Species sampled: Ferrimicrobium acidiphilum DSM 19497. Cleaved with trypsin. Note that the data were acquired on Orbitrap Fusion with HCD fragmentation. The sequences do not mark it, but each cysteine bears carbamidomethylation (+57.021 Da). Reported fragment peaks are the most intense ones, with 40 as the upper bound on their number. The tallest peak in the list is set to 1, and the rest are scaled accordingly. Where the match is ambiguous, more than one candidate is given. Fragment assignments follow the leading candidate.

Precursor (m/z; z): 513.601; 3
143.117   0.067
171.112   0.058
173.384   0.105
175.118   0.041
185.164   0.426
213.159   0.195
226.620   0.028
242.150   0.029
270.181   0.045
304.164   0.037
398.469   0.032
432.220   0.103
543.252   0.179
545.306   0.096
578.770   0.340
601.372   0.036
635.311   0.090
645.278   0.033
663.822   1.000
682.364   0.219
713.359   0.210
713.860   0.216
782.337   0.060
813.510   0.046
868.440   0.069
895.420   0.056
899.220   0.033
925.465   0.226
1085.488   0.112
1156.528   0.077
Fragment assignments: 143.117 -> internal GL-CO; 171.112 -> internal GL; 175.118 -> y1; 185.164 -> a2; 213.159 -> b2; 242.150 -> internal LQ; 270.181 -> b3; 304.164 -> y2; 432.220 -> y3; 543.252 -> y8 2+; 545.306 -> y4; 578.770 -> y9 2+; 635.311 -> y10 2+; 663.822 -> y11 2+; 682.364 -> y5; 713.359 -> y12 2+; 713.860 -> y12 2+ M+1; 868.440 -> y6; 925.465 -> y7; 1085.488 -> y8; 1156.528 -> y9
Proposed peptide: IVGLACGWHLQER
P(correct): 0.99
Theoretical neutral mass: 1537.7824 Da | Cleavages seen: 12 of 12 | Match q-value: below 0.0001 | Protein match: D-amino acid dehydrogenase small subunit (dadA, A0A0D8FRL8) | Observed mass: 1537.781 Da | Peptide ends: one end was not made by the enzyme | Residues whose order the peaks leave open: none